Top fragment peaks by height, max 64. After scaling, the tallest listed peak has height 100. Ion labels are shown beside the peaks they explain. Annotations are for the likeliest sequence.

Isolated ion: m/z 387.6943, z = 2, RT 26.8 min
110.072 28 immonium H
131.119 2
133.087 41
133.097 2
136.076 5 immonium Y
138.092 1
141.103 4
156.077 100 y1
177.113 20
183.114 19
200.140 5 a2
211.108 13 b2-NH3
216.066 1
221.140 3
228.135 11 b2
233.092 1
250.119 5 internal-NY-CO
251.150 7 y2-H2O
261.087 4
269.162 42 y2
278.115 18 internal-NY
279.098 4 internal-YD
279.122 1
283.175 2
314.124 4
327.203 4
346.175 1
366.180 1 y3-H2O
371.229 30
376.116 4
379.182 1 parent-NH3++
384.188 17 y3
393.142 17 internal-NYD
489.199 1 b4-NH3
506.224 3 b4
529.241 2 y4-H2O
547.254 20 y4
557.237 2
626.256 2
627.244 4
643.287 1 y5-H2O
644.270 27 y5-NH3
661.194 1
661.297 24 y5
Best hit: LNYDIH
Estimated probability: 0.99
PTMs: none; Theoretical neutral mass: 773.3708 Da; Share of listed intensity explained: 70%; Backbone bonds with an ion: 5 of 5; Order taken from the database: none

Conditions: Taxonomy: Homo sapiens. Fragmentation: HCD.